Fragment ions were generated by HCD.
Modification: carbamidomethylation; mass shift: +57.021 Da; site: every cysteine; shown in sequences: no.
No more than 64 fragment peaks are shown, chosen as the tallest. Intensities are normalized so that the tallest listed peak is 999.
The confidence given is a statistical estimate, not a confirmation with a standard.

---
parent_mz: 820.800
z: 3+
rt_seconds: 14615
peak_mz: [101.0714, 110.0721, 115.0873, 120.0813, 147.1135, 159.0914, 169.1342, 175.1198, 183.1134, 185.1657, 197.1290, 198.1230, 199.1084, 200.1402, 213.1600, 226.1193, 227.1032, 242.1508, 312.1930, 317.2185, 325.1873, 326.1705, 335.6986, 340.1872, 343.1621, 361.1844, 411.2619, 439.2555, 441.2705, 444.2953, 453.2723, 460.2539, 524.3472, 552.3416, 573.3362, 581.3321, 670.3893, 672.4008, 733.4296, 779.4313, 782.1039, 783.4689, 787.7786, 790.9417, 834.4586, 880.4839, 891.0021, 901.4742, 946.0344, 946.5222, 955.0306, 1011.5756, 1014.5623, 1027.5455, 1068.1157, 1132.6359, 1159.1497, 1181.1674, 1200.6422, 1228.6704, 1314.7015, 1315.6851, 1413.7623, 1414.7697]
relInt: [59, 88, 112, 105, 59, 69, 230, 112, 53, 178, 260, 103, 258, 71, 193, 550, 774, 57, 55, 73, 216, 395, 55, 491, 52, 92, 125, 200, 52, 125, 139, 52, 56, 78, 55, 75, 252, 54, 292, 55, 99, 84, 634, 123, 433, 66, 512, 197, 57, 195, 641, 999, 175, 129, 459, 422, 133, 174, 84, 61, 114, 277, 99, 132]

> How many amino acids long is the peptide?
22 amino acid residues.

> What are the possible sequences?
- VPEILQLSDALRDNILPELGVR: almost certain

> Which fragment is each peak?
y(18)++ (1011.5756) | internal PE (227.1032) | y(17)++ (955.0306) | y(21)+++ (787.7786) | y(16)++ (891.0021) | internal PEI (340.1872) | y(19)++ (1068.1157) | y(15)++ (834.4586) | y(20)++ (1132.6359) | b(3) (326.1705) | y(13)++ (733.4296) | b(2) (197.1290) | internal PE-CO (199.1084) | y(6) (670.3893) | a(2) (169.1342) | b(4) (439.2555) | y(17)-NH3++ (946.5222) | y(21)++ (1181.1674) | internal PEIL (453.2723) | y(4) (444.2953) | a(4) (411.2619) | y(14)++ (790.9417) | y(1) (175.1198) | y(7) (783.4689) | b(5) (552.3416) | internal PEILQ (581.3321) | Q immonium (101.0714) | y(17)-H2O++ (946.0344) | internal LQ (242.1508) | a(5) (524.3472) | y(5) (573.3362) | y(6)++ (335.6986) | internal DNI (343.1621)